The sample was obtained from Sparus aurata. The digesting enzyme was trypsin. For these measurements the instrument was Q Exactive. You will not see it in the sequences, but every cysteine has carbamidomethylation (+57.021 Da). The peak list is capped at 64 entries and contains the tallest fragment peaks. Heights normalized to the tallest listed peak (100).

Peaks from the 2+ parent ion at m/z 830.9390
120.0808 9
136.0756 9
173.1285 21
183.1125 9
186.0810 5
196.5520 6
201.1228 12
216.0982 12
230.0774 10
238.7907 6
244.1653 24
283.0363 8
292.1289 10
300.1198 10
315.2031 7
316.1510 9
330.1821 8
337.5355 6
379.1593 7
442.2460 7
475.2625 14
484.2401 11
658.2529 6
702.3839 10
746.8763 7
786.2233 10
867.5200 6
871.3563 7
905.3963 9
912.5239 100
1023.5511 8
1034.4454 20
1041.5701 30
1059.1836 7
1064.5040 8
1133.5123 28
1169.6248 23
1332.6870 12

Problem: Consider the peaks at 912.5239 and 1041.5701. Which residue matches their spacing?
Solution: Taking the difference yields 129.0462, in agreement with glutamate (E), residue mass 129.0426.

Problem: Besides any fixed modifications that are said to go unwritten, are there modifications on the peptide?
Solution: None.

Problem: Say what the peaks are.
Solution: 912.5239: y8, 1041.5701: y9, 1169.6248: y10, 173.1285: a2, 475.2625: y4, 201.1228: b2, 216.0982: int. SQ, 1332.6870: y11, 292.1289: int. QY, 702.3839: y6, 136.0756: imm(Y), 183.1125: b2-H2O, 1023.5511: y9-H2O, 379.1593: int. SQY

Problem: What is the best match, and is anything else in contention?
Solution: LSQYQEPLNLSNVR
Certainty: 99%
Probably co-isolated: SLDNVVEDNMSVDPK, 2+, precursor 831.39. Ions: 244.1653: y2, 316.1510: b3, 905.3963: y8, 1034.4454: y9, 1133.5123: y10